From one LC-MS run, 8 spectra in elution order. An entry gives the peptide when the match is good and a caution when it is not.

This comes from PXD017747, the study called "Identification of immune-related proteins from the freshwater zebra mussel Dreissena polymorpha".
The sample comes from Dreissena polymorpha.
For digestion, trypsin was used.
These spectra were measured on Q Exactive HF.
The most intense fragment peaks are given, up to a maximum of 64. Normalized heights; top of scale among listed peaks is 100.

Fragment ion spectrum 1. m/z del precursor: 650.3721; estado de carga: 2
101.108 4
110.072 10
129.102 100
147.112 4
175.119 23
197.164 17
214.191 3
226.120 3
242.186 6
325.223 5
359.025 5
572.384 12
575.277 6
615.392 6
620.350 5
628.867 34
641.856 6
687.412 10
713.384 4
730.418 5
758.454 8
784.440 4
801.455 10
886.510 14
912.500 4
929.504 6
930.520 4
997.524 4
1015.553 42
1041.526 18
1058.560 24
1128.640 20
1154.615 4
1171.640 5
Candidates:
1. KIEQADAK[+43.0058]VVR (moderate)
Peak assignments: 1058.560 y9; 175.119 y1; 1041.526 y9-NH3; 801.455 y7; 615.392 y5; 242.186 b2; 641.856 p-NH3++; 730.418 y6; 1171.640 y10; 1154.615 y10-NH3; 101.108 a1; 214.191 a2

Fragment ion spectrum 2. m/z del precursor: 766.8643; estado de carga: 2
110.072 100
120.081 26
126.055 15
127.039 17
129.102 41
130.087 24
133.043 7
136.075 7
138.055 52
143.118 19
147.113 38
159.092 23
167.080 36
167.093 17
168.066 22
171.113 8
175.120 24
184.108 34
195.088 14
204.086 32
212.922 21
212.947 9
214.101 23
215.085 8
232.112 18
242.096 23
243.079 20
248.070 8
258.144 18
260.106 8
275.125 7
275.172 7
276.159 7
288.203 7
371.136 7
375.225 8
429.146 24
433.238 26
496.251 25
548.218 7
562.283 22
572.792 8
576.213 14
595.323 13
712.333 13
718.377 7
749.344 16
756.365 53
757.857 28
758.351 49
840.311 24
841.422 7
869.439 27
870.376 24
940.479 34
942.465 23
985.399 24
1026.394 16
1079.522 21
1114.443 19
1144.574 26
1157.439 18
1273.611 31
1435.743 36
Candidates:
1. QMEGFALH[+57.0215]EGTGAK (moderate)
Peak assignments: 110.072 H immonium; 756.365 y7; 758.351 p-NH3++; 129.102 y1-H2O; 147.113 y1; 940.479 y9; 1273.611 y12; 757.857 p-H2O++; 869.439 y8; 1144.574 y11; 433.238 y5; 120.081 F immonium; 429.146 b4-NH3; 130.087 y1-NH3; 242.096 b2-H2O; 562.283 y6; 243.079 b2-NH3; 258.144 y3-NH3; 232.112 a2; 576.213 b5-NH3; 260.106 b2; 572.792 y11++; 275.172 y3; 371.136 b3-H2O

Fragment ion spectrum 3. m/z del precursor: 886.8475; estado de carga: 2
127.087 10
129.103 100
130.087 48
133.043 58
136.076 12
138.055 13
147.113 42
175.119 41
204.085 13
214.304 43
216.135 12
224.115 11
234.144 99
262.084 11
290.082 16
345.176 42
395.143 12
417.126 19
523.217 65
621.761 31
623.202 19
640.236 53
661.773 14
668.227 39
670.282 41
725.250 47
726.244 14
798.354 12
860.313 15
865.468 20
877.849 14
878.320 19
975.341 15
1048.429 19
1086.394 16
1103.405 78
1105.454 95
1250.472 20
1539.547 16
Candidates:
1. C[+39.9949]LC[+57.0215]NHGYSGAFC[+57.0215]ESK (moderate)
Peak assignments: 129.103 y1-H2O; 234.144 y2; 1105.454 y10; 1103.405 b10; 523.217 y4; 133.043 C(cam) immonium; 640.236 a5; 130.087 y1-NH3; 725.250 b6; 147.113 y1; 345.176 y3-H2O; 670.282 y5; 668.227 b5; 621.761 y11++; 1250.472 b11; 878.320 p-NH3++; 417.126 b3; 1048.429 y9; 290.082 int. C[+57.0215]E; 1539.547 b13; 975.341 b8; 877.849 p-H2O++; 798.354 y7; 136.076 Y immonium; 216.135 y2-H2O; 262.084 int. C[+57.0215]E-CO

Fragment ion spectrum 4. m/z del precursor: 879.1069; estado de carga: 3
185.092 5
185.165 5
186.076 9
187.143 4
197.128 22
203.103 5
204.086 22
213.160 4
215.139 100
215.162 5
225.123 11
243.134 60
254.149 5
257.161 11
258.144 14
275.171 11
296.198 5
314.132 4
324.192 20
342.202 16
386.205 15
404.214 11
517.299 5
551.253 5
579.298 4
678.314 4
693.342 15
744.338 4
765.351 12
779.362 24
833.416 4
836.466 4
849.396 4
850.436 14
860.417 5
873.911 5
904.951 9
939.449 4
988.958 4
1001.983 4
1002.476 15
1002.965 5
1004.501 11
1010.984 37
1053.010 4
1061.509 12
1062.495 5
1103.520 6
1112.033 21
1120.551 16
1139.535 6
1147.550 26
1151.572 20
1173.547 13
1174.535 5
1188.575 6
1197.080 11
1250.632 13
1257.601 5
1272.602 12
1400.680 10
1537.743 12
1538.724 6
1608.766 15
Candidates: unassigned

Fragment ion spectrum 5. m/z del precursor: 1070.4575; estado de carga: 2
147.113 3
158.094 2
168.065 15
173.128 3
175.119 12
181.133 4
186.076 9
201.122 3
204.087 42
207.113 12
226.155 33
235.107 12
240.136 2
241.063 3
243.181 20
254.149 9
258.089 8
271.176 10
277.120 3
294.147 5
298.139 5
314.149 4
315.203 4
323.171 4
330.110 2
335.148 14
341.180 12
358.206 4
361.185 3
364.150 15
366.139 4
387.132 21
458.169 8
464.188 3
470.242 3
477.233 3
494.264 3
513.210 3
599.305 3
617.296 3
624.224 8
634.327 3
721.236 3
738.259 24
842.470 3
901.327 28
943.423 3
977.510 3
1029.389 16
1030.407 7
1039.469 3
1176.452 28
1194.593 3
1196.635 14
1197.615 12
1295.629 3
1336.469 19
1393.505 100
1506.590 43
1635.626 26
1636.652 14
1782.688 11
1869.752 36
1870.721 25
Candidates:
1. K[+43.0058]VSFELGC[+57.0215]FQYNC[+57.0215]EC[+57.0215]R (moderate)
2. [+43.0058]-KVSFELGC[+57.0215]FQYNC[+57.0215]EC[+57.0215]R (very weak)
Protein: Uncharacterized protein (DPMN_031327, A0A9D4RIZ7)
Position in protein: 14-29
Peak assignments (top candidate): 1393.505 y10; 1506.590 y11; 1869.752 y14; 901.327 y6; 1176.452 y8; 1635.626 y12; 738.259 y5; 243.181 a2; 1336.469 y9; 1029.389 y7; 364.150 int. SFE; 335.148 y2; 207.113 int. SF-CO; 235.107 int. SF; 175.119 y1; 341.180 b3-NH3; 1782.688 y13; 271.176 b2; 254.149 b2-NH3; 624.224 y4; 358.206 b3; 464.188 y3; 634.327 b5; 617.296 b5-NH3; 477.233 int. SFEL; 721.236 y5-NH3; 158.094 y1-NH3

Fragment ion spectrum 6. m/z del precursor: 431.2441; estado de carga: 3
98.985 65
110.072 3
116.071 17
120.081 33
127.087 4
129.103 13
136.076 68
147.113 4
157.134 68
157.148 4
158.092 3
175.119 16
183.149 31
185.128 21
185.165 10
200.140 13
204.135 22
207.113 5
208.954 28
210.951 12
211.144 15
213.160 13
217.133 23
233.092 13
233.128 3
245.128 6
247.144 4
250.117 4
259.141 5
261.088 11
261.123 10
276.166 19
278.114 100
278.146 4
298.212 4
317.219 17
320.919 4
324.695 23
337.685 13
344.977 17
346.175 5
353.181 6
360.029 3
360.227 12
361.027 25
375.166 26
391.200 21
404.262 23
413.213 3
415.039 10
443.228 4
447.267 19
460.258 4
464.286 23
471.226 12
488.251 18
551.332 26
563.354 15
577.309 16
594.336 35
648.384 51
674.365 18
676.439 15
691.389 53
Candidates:
1. YNIPLPFK[+43.0058]TR (strong)
Bond coverage: 8 of 9
Peak assignments: 278.114 b2; 136.076 Y immonium; 691.389 y5; 594.336 y4; 120.081 F immonium; 391.200 b3; 276.166 y2; 447.267 y3; 674.365 y5-NH3; 488.251 b4; 175.119 y1; 577.309 y4-NH3; 337.685 y5-NH3++; 471.226 b4-NH3; 261.088 b2-NH3; 259.141 y2-NH3; 250.117 a2; 460.258 a4; 158.092 y1-NH3

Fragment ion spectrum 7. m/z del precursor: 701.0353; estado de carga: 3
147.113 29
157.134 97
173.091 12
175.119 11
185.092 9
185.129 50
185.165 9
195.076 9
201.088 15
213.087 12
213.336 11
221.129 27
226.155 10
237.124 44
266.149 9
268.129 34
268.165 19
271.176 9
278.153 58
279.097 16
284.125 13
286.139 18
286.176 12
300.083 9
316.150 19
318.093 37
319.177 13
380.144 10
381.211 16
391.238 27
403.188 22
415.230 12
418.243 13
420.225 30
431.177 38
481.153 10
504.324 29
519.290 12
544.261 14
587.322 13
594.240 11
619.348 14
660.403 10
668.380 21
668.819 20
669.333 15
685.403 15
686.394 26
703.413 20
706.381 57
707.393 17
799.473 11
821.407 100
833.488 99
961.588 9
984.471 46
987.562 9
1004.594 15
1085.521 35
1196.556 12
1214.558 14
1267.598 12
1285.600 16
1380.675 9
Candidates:
1. ALTFK[+43.0058]VLAETYDSDLIMK (strong)
Bond coverage: 14 of 17
Protein: Vitellogenin domain-containing protein (DPMN_192633, A0A9D4BFA6)
Position in protein: 599-616
Peak assignments: 821.407 y7; 157.134 a2; 278.153 y2; 706.381 y6; 185.129 b2; 984.471 y8; 431.177 int. DSDL; 318.093 int. DSD; 1085.521 y9; 420.225 int. TFK[+43.0058]; 504.324 y4; 147.113 y1; 391.238 y3; 686.394 b6-NH3; 703.413 b6; 316.150 int. SDL; 268.165 b3-H2O; 279.097 int. YD; 1285.600 y11; 685.403 b6-H2O; 201.088 int. AE; 1214.558 y10; 619.348 y5; 418.243 int. FK[+43.0058]V; 319.177 int. FK[+43.0058]; 587.322 b5-NH3; 519.290 int. TFK[+43.0058]V; 286.176 b3; 415.230 b4-H2O; 1267.598 y11-H2O; 1196.556 y10-H2O; 173.091 int. AE-CO; 799.473 b7-NH3; 380.144 int. TYD; 481.153 int. YDSD; 300.083 int. DSD-H2O; 1380.675 y12-H2O; 271.176 int. K[+43.0058]V

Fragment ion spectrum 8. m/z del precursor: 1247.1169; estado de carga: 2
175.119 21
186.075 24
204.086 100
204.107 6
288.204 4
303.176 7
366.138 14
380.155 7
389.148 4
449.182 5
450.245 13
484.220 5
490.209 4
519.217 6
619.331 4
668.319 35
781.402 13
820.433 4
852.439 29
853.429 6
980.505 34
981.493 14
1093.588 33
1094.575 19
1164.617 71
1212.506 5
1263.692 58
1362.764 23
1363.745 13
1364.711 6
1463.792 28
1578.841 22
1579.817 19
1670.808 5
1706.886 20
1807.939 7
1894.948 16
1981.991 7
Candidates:
1. SYGGFSSTQDTVVALQALSMFGAR (strong)
Bond coverage: 17 of 23
Protein: Alpha-2-macroglobulin (DPMN_107739, A0A9D4K7I7)
Position in protein: 1383-1406
Peak assignments: 1164.617 y11; 1263.692 y12; 668.319 y6; 980.505 y9; 1093.588 y10; 852.439 y8; 1463.792 y14; 1362.764 y13; 1578.841 y15; 175.119 y1; 1706.886 y16; 1894.948 y18; 781.402 y7; 450.245 y4; 1807.939 y17; 303.176 y3; 1981.991 y19; 1212.506 b12-H2O